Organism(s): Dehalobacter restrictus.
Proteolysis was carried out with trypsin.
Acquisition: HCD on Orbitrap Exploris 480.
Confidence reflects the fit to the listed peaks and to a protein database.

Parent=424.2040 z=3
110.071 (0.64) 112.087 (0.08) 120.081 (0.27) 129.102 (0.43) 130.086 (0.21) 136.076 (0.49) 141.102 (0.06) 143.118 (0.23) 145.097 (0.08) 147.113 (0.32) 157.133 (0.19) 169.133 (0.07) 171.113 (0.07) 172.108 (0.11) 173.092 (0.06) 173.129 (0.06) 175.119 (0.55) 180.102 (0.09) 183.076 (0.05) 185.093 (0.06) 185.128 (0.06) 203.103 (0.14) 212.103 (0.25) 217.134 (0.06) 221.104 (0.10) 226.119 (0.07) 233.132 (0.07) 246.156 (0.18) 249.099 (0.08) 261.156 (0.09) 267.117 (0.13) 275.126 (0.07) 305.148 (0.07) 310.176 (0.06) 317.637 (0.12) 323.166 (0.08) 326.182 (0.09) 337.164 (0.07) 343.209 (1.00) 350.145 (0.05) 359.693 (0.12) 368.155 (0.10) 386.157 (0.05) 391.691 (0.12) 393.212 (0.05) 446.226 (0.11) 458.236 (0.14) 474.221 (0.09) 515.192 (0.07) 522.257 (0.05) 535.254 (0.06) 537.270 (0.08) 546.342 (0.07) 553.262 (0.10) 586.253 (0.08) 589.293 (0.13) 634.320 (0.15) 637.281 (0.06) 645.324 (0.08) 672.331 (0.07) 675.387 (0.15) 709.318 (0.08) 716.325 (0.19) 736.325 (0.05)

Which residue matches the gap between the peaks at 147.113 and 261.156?
Measured gap 114.043 versus residue mass 114.043: a match to asparagine (N).

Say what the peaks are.
110.071 imm. H | 136.076 imm. Y | 129.102 y1-H2O | 147.113 y1 | 120.081 imm. F | 130.086 y1-NH3 | 716.325 b6-H2O | 634.320 y5 | 446.226 a4 | 172.108 a2 | 261.156 y2 | 474.221 b4 | 537.270 y4 | 337.164 b3 | 637.281 b5 | 183.076 b2-NH3

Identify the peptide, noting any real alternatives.
* AQHHYPFENK: 99%

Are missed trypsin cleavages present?
Missed cleavages: none.

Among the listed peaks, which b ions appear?
b3, b4 and b5.